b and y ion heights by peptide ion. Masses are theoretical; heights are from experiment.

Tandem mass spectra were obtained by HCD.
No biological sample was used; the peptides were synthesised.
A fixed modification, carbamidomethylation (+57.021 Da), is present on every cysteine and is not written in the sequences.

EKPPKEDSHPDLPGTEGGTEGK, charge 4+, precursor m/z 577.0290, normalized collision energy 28
147.113(30) = y1 / 204.134(200) = y2
246.127(10) = y5^2 / 258.145(30) = b2
274.637(20) = y6^2 / 333.177(60) = y3
339.159(20) = y7^2 / 355.198(10) = b3
389.682(50) = y8^2 / 420.867(20) = b11^3
434.225(60) = y4 / 458.561(40) = b12^3
466.720(140) = y10^2 / 490.912(20) = b13^3
491.246(180) = y5 / 509.919(20) = b14^3
523.262(20) = y11^2 / 524.757(40) = b9^2
543.602(30) = b15^3 / 548.267(1000) = y6
573.283(130) = b10^2 / 629.302(20) = y13^2
630.796(90) = b11^2 / 650.973(10) = y19^3
677.310(750) = y7 / 683.324(100) = y20^3
687.338(370) = b12^2 / 764.376(260) = b14^2
778.358(40) = y8 / 814.899(150) = b15^2
824.415(40) = b7 / 835.379(110) = y9
879.421(30) = b16^2 / 932.432(60) = y10
1045.516(10) = y11 / 1048.506(30) = b9

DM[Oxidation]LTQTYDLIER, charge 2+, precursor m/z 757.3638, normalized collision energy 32
175.119(150) = y1 / 263.070(1000) = b2
304.162(110) = y2 / 376.154(180) = b3
417.246(90) = y3 / 477.201(110) = b4
530.330(300) = y4 / 645.357(140) = y5
706.308(10) = b6 / 808.420(250) = y6
909.468(450) = y7 / 1037.526(380) = y8
1138.574(530) = y9 / 1251.658(260) = y10

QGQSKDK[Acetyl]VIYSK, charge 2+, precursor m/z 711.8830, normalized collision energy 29
147.113(390) = y1 / 186.087(70) = b2
234.145(800) = y2 / 397.208(1000) = y3
457.241(110) = b8^2 / 510.292(350) = y4
555.314(70) = y9^2 / 647.854(280) = y11^2
779.466(200) = y6 / 894.493(380) = y7
913.474(210) = b8 / 1022.588(90) = y8
1026.558(210) = b9 / 1109.620(250) = y9
1276.653(70) = b11

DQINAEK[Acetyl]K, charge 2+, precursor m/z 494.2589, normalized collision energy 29
147.113(90) = y1 / 244.093(1000) = b2
317.218(280) = y2 / 357.177(70) = b3
372.716(20) = y6^2 / 446.261(110) = y3
517.298(220) = y4 / 542.257(20) = b5
631.341(770) = y5 / 744.425(670) = y6

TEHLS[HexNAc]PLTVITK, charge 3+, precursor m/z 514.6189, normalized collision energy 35
147.113(210) = y1 / 231.098(40) = b2
248.160(540) = y2 / 361.245(260) = y3
368.156(1000) = b3 / 460.313(110) = y4
481.241(250) = b4 / 561.361(140) = y5
674.445(20) = y6 / 771.497(350) = y7

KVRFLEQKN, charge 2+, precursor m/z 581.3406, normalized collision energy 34
133.061(100) = y1 / 228.171(10) = b2
261.156(130) = y2 / 322.716(10) = b5^2
384.272(30) = b3 / 387.237(130) = b6^2
389.214(20) = y3 / 451.266(60) = b7^2
515.314(350) = b8^2 / 518.257(10) = y4
531.340(20) = b4 / 644.424(90) = b5
773.467(1000) = b6 / 901.525(360) = b7
1029.620(30) = b8

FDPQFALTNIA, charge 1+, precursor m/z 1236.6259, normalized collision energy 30
360.155(45) = b3 / 488.214(405) = b4
635.282(427) = b5 / 706.320(1000) = b6
819.404(551) = b7 / 920.451(247) = b8
974.531(56) = y9 / 1034.494(135) = b9
1147.578(112) = b10

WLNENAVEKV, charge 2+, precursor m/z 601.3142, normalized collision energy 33
118.086(30) = y1 / 246.181(450) = y2
300.171(220) = b2 / 375.224(270) = y3
474.292(180) = y4 / 543.256(70) = b4
545.329(120) = y5 / 659.372(200) = y6
728.336(50) = b6 / 788.415(180) = y7
827.405(20) = b7 / 902.458(1000) = y8
956.447(10) = b8 / 1015.542(470) = y9

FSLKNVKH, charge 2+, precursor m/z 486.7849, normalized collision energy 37
156.077(1000) = y1 / 235.108(110) = b2
284.172(80) = y2 / 313.193(50) = y5^2
369.735(40) = y6^2 / 383.240(20) = y3
413.251(80) = y7^2 / 476.287(20) = b4
497.283(110) = y4 / 590.330(100) = b5
625.378(120) = y5 / 689.398(70) = b6
738.462(40) = y6 / 825.494(60) = y7

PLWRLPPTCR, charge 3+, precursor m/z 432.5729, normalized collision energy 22
175.119(10) = y1 / 211.144(110) = b2
277.166(30) = b4^2 / 315.655(130) = y5^2
333.708(120) = b5^2 / 382.234(130) = b6^2
430.761(10) = b7^2 / 436.197(30) = y3
450.248(30) = y7^2 / 533.250(220) = y4
543.287(1000) = y8^2 / 553.325(20) = b4
599.829(580) = y9^2 / 630.303(70) = y5
666.409(90) = b5

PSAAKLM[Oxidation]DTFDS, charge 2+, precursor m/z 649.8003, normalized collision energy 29
106.050(80) = y1 / 185.092(400) = b2
221.077(340) = y2 / 256.129(140) = b3
327.166(220) = b4 / 368.145(120) = y3
415.707(90) = b8^2 / 455.261(100) = b5
466.231(270) = b9^2 / 539.766(190) = b10^2
568.345(100) = b6 / 597.279(1000) = b11^2
715.381(180) = b7 / 830.408(160) = b8
931.455(260) = b9 / 972.434(110) = y8
1043.471(120) = y9 / 1078.524(210) = b10
1114.509(320) = y10 / 1201.541(420) = y11

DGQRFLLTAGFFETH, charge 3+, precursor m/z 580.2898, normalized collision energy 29
129.066(20) = y2^2 / 156.077(470) = y1
173.056(20) = b2 / 257.124(390) = y2
267.121(30) = y4^2 / 301.114(20) = b3
302.646(50) = b5^2 / 340.656(110) = y5^2
359.188(150) = b6^2 / 369.166(20) = y6^2
386.167(210) = y3 / 404.685(40) = y7^2
415.730(70) = b7^2 / 455.209(40) = y8^2
466.253(220) = b8^2 / 501.772(40) = b9^2
530.283(70) = b10^2 / 533.235(570) = y4
604.284(160) = b5 / 680.304(240) = y5
717.368(730) = b6 / 719.878(10) = y12^2
737.325(1000) = y6 / 783.907(10) = y13^2
808.362(420) = y7 / 830.452(560) = b7
909.410(310) = y8 / 931.500(170) = b8
1002.537(50) = b9 / 1022.494(60) = y9
1059.558(160) = b10 / 1206.627(20) = b11

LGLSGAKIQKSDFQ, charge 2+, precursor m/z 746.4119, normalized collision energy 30
147.076(1000) = y1 / 171.113(100) = b2
284.197(60) = b3 / 294.145(240) = y2
371.229(90) = b4 / 428.250(40) = b5
499.287(80) = b6 / 561.301(40) = y10^2
599.843(200) = b12^2 / 604.817(240) = y11^2
624.299(170) = y5 / 627.382(70) = b7
661.359(140) = y12^2 / 673.377(410) = b13^2
689.870(220) = y13^2 / 752.357(80) = y6
865.441(150) = y7 / 868.525(140) = b9
993.536(120) = y8 / 996.620(70) = b10
1064.573(50) = y9 / 1121.595(130) = y10
1198.679(120) = b12 / 1208.627(80) = y11
1345.747(140) = b13

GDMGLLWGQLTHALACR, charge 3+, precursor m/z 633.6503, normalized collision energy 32
173.056(20) = b2 / 175.119(50) = y1
304.096(60) = b3 / 335.150(40) = y2
361.118(130) = b4 / 364.187(70) = y6^2
406.187(110) = y3 / 414.711(60) = y7^2
471.253(50) = y8^2 / 474.202(180) = b5
519.271(120) = y4 / 535.282(70) = y9^2
563.793(630) = y10^2 / 587.286(80) = b6
590.308(210) = y5 / 656.833(1000) = y11^2
713.375(580) = y12^2 / 727.367(260) = y6
769.917(110) = y13^2 / 798.427(280) = y14^2
828.414(310) = y7 / 863.948(30) = y15^2
941.499(180) = y8 / 1069.557(40) = y9
1126.579(150) = y10 / 1312.658(30) = y11